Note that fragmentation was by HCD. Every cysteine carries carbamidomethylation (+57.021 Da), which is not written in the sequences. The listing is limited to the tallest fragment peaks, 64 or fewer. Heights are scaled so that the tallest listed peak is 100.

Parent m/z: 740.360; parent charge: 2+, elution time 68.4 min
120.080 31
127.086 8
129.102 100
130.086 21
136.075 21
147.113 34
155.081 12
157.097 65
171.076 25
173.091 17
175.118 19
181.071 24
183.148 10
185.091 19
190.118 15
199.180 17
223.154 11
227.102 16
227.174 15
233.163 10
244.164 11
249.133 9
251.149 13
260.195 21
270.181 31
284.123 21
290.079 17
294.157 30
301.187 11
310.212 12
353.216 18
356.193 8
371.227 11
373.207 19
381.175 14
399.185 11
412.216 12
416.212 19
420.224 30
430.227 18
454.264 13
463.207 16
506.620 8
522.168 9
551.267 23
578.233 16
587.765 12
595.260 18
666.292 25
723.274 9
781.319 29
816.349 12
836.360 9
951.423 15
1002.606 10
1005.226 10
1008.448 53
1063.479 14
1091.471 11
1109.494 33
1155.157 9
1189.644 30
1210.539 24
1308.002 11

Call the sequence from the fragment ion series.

From precursor m/z 740.360 and charge 2+, the neutral mass comes to 1478.705 Da.

y-ion ladder, read starting at the C-terminus, from H2O plus a proton (19.018):
y1 147.113: +128.095 = K
y2 260.195: +113.082 = L/I
y3 420.224: +160.029 = C(+57.02)
y4 551.267: +131.043 = M
y5 666.292: +115.025 = D
y6 781.319: +115.027 = D
y8 951.423: +170.104 = a gap consistent with A + V, or G + L/I
y9 1008.448: +57.025 = G
y10 1109.494: +101.046 = T
y11 1210.539: +101.045 = T
Final y -> MH+: 269.17 = a gap consistent with L/I + R

b series, read from the N-terminus, starting from a proton (1.007):
b? 157.097: +156.090 = a gap consistent with R, or G + V
b? 270.181: +113.084 = L/I
b? 371.227: +101.046 = T

Together the steps give [gap 156.090]LTTG[gap 170.104]DDMCLK, with each open stretch written as its mass. Each L may be isoleucine.

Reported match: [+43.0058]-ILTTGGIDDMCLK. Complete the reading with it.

156.090 = [+43.0058]-I (calculated 156.090)
170.104 = GI (calculated 170.106)
Peptide mass: 1478.711 Da (calculated).

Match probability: 99%
Annotation: y1 = 147.113, y2 = 260.195, y3 = 420.224, y4 = 551.267, y5 = 666.292, y6 = 781.319, y8 = 951.423, y9 = 1008.448, y10 = 1109.494, y11 = 1210.539, b1 = 157.097, b2 = 270.181, b3 = 371.227, y1-NH3 = 130.086, y10-H2O = 1091.471, b3-H2O = 353.216, b4-H2O = 454.264, a1 = 129.102, internal LTTG = 373.207